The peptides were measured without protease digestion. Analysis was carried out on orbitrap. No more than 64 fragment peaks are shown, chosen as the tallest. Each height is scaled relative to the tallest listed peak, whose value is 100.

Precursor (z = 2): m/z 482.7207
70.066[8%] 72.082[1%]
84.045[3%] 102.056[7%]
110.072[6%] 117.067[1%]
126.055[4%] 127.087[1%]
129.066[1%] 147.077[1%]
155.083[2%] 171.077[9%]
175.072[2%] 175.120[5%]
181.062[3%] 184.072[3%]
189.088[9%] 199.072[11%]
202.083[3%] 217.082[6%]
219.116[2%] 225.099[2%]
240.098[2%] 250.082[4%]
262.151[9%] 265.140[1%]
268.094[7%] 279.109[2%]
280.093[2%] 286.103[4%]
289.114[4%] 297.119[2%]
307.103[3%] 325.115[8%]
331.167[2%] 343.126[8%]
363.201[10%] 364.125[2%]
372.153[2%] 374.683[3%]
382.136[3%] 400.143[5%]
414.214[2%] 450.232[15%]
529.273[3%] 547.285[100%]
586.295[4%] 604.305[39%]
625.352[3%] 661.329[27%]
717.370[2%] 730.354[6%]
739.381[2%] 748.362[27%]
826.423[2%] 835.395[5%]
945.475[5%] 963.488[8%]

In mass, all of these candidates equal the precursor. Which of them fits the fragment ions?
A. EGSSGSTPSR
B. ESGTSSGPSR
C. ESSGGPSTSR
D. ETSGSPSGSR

C
Matched b and y ions stand at 5 for A, 6 for B, 12 for C and 3 for D.

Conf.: 99%
Peaks accounted for:
y1: 175.120
y2: 262.151
y3: 363.201
y4: 450.232
y5: 547.285
y6: 604.305
y7: 661.329
y7 2+: 331.167
y8: 748.362
y8 2+: 374.683
y9: 835.395
b2: 217.082
y5-H2O: 529.273
y5-H2O 2+: 265.140
y6-H2O: 586.295
y8-H2O: 730.354
b2-H2O: 199.072
b3-H2O: 286.103
b4-H2O: 343.126
b5-H2O: 400.143
a1: 102.056
a2: 189.088
int GP-CO: 127.087
int SS-CO: 147.077
int GP: 155.083
int SS: 175.072
int SGG-H2O: 184.072
int SGG: 202.083
int SSGG: 289.114
immonium P: 70.066
immonium E-H2O: 84.045